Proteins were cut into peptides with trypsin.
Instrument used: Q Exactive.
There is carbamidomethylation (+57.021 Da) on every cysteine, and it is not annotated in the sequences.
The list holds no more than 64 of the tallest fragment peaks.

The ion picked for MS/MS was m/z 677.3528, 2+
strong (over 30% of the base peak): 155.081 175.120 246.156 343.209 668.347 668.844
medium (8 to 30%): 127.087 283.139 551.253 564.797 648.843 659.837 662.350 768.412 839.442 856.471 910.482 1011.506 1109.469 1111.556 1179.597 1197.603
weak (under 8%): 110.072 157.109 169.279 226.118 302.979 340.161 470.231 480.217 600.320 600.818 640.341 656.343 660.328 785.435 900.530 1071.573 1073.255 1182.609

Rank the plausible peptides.
* GPAGGSAAGASARPAR	firm

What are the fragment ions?
parent-NH3++ at 668.844, parent-H2O++ at 668.347, y1 at 175.120, y3 at 343.209, y2 at 246.156, b2 at 155.081, b13 at 1011.506, y8-NH3 at 768.412, a2 at 127.087, y9-NH3 at 839.442, y13++ at 564.797, y15++ at 648.843, b15 at 1179.597, b8-H2O at 551.253, b4 at 283.139, y9 at 856.471, y13-NH3 at 1111.556, y10-NH3 at 910.482, b3 at 226.118, y8 at 785.435, b7-H2O at 480.217, y6-NH3 at 640.341, y14-NH3 at 1182.609, y12 at 1071.573, b5 at 340.161, y1-H2O at 157.109, y14++ 13C at 600.818, y14++ at 600.320